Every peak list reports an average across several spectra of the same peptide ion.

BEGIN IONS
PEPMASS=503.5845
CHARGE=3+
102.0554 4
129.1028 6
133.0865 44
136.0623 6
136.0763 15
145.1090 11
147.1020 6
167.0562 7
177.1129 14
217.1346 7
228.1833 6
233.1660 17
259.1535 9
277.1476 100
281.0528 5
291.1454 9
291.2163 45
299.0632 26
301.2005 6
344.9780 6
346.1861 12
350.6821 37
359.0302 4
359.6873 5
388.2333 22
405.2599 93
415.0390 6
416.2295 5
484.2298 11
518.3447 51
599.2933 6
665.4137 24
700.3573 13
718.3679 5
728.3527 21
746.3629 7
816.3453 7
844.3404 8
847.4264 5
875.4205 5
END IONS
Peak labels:
145.1090  whole tag
259.1535  b1+
291.2163  y1+
346.1861  b2+
388.2333  y2-NH3+
405.2599  y2+
518.3447  y3+
599.2933  b5-H3PO4+
665.4137  y4+
746.3629  b6-H3PO4+
816.3453  a6+
844.3404  b6+
Hits:
1. (+144.10)-NSSS(+79.97)PFFINK(+144.10)	moderate
2. (+144.10)-NSS(+79.97)SPFFINK(+144.10)	very weak
Same sequence; the site is what is uncertain.

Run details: Sample: Plasmodium falciparum. Fragmentation was carried out by HCD.